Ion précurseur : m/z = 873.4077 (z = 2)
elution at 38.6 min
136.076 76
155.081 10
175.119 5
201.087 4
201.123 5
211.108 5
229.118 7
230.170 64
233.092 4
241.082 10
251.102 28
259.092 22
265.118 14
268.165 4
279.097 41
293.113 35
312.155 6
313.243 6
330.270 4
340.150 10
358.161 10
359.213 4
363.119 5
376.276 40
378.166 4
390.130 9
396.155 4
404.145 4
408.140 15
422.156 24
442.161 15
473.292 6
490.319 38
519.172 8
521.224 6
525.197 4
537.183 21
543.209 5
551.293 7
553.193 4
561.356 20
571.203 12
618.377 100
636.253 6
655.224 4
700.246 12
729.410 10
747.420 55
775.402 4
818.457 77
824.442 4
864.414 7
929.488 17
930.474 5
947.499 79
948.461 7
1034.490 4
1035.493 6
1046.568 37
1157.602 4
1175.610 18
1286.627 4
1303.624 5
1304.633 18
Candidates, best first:
1) YDYEEVEAEGANK[TMT6plex], probability 99%
Modifications: a TMT 6/10/11-plex tag on K13 | Calculated monoisotopic mass: 1744.7995 Da | Error: +0.8 ppm | Explained intensity: 87% | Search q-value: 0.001 | Protein match: Phosphoglucomutase-1 (Pgm1, Q9D0F9) | Protein positions: 428-440 | Observed mass: 1744.801 Da | Order taken from the database: Y1-D2
Interpreted peaks: 136.076 = immonium Y, 201.087 = internal-EA, 201.123 = internal-EV-CO, 211.108 = internal-EV-H2O, 229.118 = internal-EV, 230.170 = whole tag, 241.082 = internal-EE-H2O, 251.102 = a2, 259.092 = internal-EE, 265.118 = internal-YE-CO, 279.097 = b2, 293.113 = internal-YE, 340.150 = internal-EEV-H2O, 358.161 = internal-EEV, 376.276 = y1, 390.130 = internal-DYE-H2O, 404.145 = internal-YEE-H2O, 408.140 = internal-DYE, 422.156 = internal-YEE, 442.161 = b3, 473.292 = y2-NH3, 490.319 = y2, 521.224 = internal-YEEV, 537.183 = internal-DYEE, 543.209 = a4, 553.193 = b4-H2O, 561.356 = y3, 571.203 = b4, 618.377 = y4, 700.246 = b5, 729.410 = y5-H2O, 747.420 = y5, 818.457 = y6, 929.488 = y7-H2O, 930.474 = y7-NH3, 947.499 = y7, 1046.568 = y8, 1157.602 = y9-H2O, 1175.610 = y9

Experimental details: Taxonomy: Mus musculus. Conditions of this sample: strain: C57BL/6J; material: quadriceps muscle; extract: TiO2 phosphopeptide enrichment (acetyl-lysine flow-through); sex: male; mixed groups: young, aged, aged + Corylin, pooled reference. Proteins were cut into peptides with trypsin. The mass spectrometer was Orbitrap Fusion Lumos.